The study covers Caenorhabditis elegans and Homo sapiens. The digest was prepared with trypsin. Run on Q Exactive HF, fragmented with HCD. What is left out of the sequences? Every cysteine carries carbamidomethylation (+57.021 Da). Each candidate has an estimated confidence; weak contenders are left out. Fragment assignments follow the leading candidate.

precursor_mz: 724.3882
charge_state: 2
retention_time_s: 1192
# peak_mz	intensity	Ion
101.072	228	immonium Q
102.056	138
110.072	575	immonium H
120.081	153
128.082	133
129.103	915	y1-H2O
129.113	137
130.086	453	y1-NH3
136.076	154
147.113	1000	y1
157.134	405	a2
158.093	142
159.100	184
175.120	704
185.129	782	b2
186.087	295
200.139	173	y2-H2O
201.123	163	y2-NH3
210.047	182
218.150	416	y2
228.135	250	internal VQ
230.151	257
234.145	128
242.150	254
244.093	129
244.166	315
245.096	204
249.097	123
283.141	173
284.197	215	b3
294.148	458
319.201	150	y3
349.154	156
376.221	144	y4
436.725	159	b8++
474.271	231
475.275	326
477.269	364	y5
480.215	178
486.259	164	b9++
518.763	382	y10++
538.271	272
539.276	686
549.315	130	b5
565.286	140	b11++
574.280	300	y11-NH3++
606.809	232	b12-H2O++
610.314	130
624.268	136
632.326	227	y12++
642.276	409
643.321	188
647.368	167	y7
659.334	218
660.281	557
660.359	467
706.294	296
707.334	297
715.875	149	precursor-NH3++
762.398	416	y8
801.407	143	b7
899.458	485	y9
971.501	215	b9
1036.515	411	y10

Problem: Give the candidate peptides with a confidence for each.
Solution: ALVQHHDAVTGTAK
Confidence in the match: 99%

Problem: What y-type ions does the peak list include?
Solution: y1, y2, y3, y4, y5, y7, y8, y9, y10 and y12.

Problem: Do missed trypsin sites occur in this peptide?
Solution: Missed sites: 0.

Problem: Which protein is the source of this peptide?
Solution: Alpha-mannosidase (aman-1, Q20829, Caenorhabditis elegans), residues 407 to 420.